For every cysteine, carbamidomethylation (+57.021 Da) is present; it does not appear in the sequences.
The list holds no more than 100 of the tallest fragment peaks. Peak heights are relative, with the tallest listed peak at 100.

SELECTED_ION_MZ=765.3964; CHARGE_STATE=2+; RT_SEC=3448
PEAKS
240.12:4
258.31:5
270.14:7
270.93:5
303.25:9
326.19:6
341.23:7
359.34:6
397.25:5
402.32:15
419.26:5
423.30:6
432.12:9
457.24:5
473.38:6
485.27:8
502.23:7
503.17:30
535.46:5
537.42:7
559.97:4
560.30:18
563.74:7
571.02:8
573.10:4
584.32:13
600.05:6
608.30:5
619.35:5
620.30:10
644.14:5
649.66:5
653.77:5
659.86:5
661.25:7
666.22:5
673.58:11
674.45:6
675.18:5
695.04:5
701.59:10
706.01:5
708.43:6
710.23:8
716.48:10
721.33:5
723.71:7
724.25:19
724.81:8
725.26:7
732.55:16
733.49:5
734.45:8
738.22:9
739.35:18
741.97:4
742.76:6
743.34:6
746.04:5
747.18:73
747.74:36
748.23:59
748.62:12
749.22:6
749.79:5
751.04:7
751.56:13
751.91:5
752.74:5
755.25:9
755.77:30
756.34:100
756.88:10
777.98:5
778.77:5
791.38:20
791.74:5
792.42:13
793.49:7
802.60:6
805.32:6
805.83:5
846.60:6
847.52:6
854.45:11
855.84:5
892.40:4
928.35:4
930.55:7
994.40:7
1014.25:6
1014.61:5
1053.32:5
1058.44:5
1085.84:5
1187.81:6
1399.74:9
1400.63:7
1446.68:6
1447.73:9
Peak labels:
ion	m/z
y2	303.25
y3	402.32
y4	473.38
y5	560.30
y6	673.58
y7	802.60
y8	930.55
y12 2+	701.59
b3-NH3	326.19
b6-H2O	710.23
prec-H2O 2+	756.34
y6 isotope	674.45
Leading candidate: QLTEQQELSAVQR
Confidence in the match: confident, 99%
Chemical formula: C63H108N20O24 | Calculated monoisotopic mass: 1528.7845 Da | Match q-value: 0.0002 | Organism: Prymnesium parvum | Precursor neutral mass: 1528.778 Da | Residues the ladder does not order: L2-Q5, Q12-R13

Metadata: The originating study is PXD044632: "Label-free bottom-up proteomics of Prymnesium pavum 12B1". Material from Prymnesium parvum was analysed. The sample: strain: 12B1; material: lyophilized cell pellet; extract: tryptic peptides (urea/SDS lysate). Enzyme used for proteolysis: trypsin. The fragmentation method was CID, and the measurements were made on Orbitrap Fusion. Fragment m/z values are accurate only to about 0.5.